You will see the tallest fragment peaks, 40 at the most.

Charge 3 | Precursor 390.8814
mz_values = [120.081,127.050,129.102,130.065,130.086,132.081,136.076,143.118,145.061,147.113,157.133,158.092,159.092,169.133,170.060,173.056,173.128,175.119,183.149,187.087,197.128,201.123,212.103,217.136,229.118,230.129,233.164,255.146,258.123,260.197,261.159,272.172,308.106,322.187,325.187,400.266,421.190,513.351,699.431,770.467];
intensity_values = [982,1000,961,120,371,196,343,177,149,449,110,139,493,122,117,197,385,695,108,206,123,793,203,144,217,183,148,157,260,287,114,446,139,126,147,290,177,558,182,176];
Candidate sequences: {"GDDIAWIKPR": "firm, 99%"}
Formula: C53H83N15O15
Monoisotopic mass: 1169.6193 Da
Precursor mass error: +2.6 ppm
Share of listed intensity explained: 29%
Bond coverage: 7 of 9
Termini: one end was not made by the enzyme
Order taken from the database: G1-D2, D3-I4
Fragment ions:
mz,ion
175.119,y1
513.351,y4
159.092,imm(W)
272.172,y2
400.266,y3
173.056,b2
699.431,y5
770.467,y6
255.146,y2-17
145.061,a2
158.092,y1-17

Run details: Sample details: organism: wastewater treatment plant microbial community; extract: total protein, tryptic peptides. Peptides were produced with trypsin as the protease. The instrument in this experiment was Q Exactive Plus; ions were fragmented by HCD.